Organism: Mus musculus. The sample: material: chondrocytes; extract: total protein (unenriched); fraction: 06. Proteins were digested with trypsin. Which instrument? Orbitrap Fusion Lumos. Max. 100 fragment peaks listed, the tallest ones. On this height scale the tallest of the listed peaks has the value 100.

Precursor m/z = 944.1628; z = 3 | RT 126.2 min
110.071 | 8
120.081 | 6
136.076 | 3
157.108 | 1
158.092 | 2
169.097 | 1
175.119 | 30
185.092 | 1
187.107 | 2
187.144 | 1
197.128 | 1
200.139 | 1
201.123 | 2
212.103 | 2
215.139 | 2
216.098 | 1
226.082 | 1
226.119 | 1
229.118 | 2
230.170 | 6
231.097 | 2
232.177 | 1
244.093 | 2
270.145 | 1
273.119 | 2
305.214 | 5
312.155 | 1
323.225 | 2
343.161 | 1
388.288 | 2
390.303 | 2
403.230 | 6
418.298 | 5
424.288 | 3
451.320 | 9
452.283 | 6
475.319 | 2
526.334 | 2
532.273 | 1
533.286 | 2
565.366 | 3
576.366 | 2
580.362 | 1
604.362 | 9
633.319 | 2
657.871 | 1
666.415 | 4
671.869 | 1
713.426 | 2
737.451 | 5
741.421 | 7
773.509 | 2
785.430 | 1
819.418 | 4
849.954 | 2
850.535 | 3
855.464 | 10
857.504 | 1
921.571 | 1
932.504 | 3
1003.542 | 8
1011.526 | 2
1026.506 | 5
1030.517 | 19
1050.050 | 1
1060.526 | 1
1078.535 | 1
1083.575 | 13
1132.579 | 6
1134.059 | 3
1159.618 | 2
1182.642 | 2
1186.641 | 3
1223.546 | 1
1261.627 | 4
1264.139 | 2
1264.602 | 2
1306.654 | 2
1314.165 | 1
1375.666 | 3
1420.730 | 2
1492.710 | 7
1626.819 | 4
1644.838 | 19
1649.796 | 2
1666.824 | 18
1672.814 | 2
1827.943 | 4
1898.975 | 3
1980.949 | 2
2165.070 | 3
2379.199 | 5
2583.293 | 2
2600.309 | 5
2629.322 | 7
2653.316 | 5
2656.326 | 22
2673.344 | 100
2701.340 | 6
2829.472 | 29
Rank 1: [+304.2071]-FLTALAQDGVINEEALSVTELDR with a sodium ion in place of a proton (+21.982 Da); the site is not settled [0.90]
From protein: Programmed cell death 6-interacting protein (Pdcd6ip, Q9WU78)
Species: Mus musculus
Measured neutral mass: 2829.467 Da
Fragment matches:
175.119	y1
1644.838	y15
1003.542	y9
120.081	F immonium
452.283	b1
1132.579	y10
403.230	y3
305.214	tag ion
737.451	b4
2379.199	y22
1827.943	b14
666.415	b3
819.418	y7
1261.627	y11
1626.819	y15-18
1898.975	b15
1375.666	y12
2165.070	y20
565.366	b2
850.535	b5
1186.641	b8
424.288	a1
932.504	y8
158.092	y1-17
1980.949	y18
633.319	y5
273.119	y2-17
921.571	b6
157.108	y1-18
532.273	y4